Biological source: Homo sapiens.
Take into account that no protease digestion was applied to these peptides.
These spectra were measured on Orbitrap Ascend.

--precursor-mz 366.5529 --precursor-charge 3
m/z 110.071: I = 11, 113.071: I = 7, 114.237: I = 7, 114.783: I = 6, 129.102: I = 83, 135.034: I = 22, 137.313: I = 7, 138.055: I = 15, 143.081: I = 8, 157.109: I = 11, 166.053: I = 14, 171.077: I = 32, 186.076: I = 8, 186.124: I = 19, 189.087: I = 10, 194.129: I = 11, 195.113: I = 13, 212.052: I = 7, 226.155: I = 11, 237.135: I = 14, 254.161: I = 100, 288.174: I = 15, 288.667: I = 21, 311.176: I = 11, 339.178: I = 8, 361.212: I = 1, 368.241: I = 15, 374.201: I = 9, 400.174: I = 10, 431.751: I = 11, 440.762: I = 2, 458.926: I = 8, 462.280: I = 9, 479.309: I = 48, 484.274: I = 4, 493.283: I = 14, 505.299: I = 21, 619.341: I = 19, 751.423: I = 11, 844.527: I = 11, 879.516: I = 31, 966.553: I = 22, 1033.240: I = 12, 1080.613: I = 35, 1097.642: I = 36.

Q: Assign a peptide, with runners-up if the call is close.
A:
#1 RPPKNTGKSL (high)

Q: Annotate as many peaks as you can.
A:
254.161 → b2
479.309 → b4
1097.642 → parent
879.516 → b8
966.553 → b9
505.299 → y5
288.667 → b5-NH3(2+)
186.124 → internal-GK
619.341 → y6
288.174 → b5-H2O(2+)
237.135 → b2-NH3
195.113 → internal-PP
751.423 → b7
431.751 → b8-NH3(2+)
226.155 → internal-PK
462.280 → b4-NH3
374.201 → internal-TGKS

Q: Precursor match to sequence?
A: The error is +1.4 ppm relative to the theoretical m/z of 366.5524.